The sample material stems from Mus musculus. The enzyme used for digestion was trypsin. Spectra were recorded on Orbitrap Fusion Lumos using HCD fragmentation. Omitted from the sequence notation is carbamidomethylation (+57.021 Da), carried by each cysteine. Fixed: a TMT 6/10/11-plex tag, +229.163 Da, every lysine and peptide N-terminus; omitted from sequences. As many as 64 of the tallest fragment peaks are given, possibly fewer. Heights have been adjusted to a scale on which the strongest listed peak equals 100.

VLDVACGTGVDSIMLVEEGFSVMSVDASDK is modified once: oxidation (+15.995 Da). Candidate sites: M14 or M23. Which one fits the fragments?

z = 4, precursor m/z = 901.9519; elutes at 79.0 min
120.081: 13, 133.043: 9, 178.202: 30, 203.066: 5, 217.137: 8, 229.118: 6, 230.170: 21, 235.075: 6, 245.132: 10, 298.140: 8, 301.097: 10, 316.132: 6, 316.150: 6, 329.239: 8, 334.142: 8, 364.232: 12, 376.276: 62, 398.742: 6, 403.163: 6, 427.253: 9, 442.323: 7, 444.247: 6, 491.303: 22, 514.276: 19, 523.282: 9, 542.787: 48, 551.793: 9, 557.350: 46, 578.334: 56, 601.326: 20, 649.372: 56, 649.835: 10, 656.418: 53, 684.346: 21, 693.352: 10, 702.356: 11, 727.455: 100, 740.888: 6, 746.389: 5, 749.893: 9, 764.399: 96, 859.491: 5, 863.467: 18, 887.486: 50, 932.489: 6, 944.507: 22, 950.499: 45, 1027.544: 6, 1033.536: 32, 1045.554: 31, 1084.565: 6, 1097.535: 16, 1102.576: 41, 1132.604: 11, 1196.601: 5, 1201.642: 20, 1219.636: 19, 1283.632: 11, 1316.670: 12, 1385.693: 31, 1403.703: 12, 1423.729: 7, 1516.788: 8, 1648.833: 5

Ion evidence (y8 at 1097.535, y9 at 1196.601 and y10 at 1283.632) fits M23, not M14. So it is M23: VLDVACGTGVDSIMLVEEGFSVM[Oxidation]SVDASDK.

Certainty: 99%
Explained peaks: 376.276 y1; 491.303 y2; 578.334 y3; 649.372 y4; 764.399 y5; 863.467 y6; 950.499 y7; 1097.535 y8; 1196.601 y9; 1283.632 y10; 329.239 b1; 442.323 b2; 557.350 b3; 656.418 b4; 727.455 b5; 887.486 b6; 944.507 b7; 1045.554 b8; 1102.576 b9; 1201.642 b10; 1316.670 b11; 1403.703 b12; 1516.788 b13; 746.389 y5-H2O; 932.489 y7-H2O; 1033.536 y8-CH4SO; 1132.604 y9-CH4SO; 1219.636 y10-CH4SO; 1423.729 y12-CH4SO; 1027.544 b8-H2O; 1084.565 b9-H2O; 1385.693 b12-H2O; 859.491 a6; 203.066 int(DS); 217.137 int(IM-CO); 229.118 int(LD); 235.075 int(M[Oxidation]S); 245.132 int(IM); 298.140 int(DSI-H2O); 316.150 int(DSI); 334.142 int(EGF); 120.081 immonium F; 133.043 immonium C(cam); 230.170 cleaved tag